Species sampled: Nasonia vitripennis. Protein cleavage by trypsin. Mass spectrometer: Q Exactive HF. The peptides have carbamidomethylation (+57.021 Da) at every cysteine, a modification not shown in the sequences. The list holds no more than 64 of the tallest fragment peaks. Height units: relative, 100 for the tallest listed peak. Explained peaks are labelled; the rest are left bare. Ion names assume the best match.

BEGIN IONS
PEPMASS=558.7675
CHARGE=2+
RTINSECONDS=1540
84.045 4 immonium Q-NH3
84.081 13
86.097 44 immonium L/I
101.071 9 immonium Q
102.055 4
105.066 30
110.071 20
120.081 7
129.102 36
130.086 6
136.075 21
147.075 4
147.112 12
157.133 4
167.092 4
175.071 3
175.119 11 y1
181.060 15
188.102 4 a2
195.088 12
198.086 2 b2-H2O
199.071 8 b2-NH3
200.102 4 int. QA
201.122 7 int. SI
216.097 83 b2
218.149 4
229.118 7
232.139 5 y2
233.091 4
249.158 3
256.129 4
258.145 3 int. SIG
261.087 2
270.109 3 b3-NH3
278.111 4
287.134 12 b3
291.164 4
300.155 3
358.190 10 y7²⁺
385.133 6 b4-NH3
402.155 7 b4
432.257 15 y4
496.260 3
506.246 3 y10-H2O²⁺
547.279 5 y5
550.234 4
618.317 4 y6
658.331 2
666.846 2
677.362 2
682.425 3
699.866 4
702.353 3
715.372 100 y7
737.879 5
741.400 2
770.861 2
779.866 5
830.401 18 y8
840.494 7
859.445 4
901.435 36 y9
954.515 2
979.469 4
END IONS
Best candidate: SQADPADSIGR
How sure: very strong, 99%
Mods: none
Chemical formula: C44H73N15O19
Monoisotopic mass: 1115.5207 Da
Precursor mass error: -0.2 ppm
Stretches of unproven order: S1-Q2, S8-I9